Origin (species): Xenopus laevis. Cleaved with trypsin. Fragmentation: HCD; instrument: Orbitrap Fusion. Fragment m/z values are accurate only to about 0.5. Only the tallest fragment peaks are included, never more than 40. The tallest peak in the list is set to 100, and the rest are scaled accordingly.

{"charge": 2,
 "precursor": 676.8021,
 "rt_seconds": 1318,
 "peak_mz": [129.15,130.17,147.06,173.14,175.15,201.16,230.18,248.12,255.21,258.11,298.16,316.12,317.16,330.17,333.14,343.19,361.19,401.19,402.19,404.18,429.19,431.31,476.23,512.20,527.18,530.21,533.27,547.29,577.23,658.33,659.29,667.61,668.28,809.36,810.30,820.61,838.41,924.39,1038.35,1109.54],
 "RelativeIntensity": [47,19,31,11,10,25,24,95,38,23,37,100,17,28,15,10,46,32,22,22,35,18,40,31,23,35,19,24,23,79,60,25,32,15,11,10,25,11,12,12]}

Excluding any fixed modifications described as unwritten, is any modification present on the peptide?
No, none to report.

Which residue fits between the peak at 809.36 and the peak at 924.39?
A difference of 115.03 is observed; it matches aspartate (D), residue mass 115.03.

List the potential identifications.
QDANDLYEAGEK
Est. probability: 0.99
Alternative assignments: none found

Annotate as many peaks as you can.
ion	m/z
y(1)-H2O	129.15
y(1)	147.06
y(2)-H2O	258.11
b(3)-NH3	298.16
y(3)	333.14
a(4)	401.19
y(4)	404.18
b(4)	429.19
b(5)-NH3	527.18
y(5)	533.27
p-H2O^2	667.61
y(7)	809.36
y(8)	924.39
y(9)	1038.35
y(10)	1109.54